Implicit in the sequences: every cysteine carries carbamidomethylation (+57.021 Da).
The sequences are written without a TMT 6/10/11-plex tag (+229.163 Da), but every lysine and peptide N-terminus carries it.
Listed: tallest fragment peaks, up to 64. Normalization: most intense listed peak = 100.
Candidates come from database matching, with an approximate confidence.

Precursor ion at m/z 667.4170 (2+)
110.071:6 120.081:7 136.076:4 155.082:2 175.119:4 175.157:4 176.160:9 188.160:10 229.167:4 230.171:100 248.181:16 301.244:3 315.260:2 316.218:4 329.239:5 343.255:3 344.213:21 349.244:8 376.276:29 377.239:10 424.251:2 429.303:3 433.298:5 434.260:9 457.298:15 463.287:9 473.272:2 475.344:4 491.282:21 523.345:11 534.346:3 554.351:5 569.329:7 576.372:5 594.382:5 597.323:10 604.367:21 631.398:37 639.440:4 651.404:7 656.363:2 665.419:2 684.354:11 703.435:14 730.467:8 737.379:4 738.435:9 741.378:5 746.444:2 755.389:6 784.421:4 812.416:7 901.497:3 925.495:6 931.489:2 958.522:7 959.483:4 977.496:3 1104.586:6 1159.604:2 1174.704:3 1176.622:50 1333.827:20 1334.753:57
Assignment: NFIVPTGK (0.99)
Formula: C57[13C]8H106N12[15N]2O15
Mass error: +1.7 ppm
Backbone bonds with an ion: 7 of 7
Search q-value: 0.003
Source protein: Far upstream element-binding protein 1 (FUBP1, Q96AE4)
Position in protein: 380-387
Neutral mass: 1332.819 Da
Residues the ladder does not order: none
Matched peaks:
110.071 6 none
120.081 7 immonium F
136.076 4 none
155.082 2 none
175.119 4 none
175.157 4 none
176.160 9 none
188.160 10 none
229.167 4 none
230.171 100 tag ion
248.181 16 none
301.244 3 none
315.260 2 none
316.218 4 a1
329.239 5 none
343.255 3 none
344.213 21 b1
349.244 8 none
376.276 29 y1
377.239 10 none
424.251 2 none
429.303 3 none
433.298 5 y2
434.260 9 none
457.298 15 none
463.287 9 a2
473.272 2 b2-18
475.344 4 none
491.282 21 b2
523.345 11 none
534.346 3 y3
554.351 5 none
569.329 7 none
576.372 5 a3
594.382 5 none
597.323 10 none
604.367 21 b3
631.398 37 y4
639.440 4 none
651.404 7 none
656.363 2 none
665.419 2 none
684.354 11 none
703.435 14 b4
730.467 8 y5
737.379 4 none
738.435 9 none
741.378 5 none
746.444 2 none
755.389 6 none
784.421 4 none
812.416 7 none
901.497 3 none
925.495 6 none
931.489 2 none
958.522 7 none
959.483 4 none
977.496 3 none
1104.586 6 none
1159.604 2 none
1174.704 3 none
1176.622 50 none
1333.827 20 p
1334.753 57 none

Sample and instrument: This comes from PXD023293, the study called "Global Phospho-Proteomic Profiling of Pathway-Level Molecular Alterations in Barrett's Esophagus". The sample comes from Homo sapiens. Sample details: material: esophageal biopsy; multiplexed: Barrett's esophagus, paired adjacent normal and non-Barrett's control biopsies. Proteins were subjected to digestion with trypsin. Mass spectrometer used: Q Exactive HF-X. Fragment m/z values are singly charged equivalents where a charge could be assigned, and as recorded otherwise.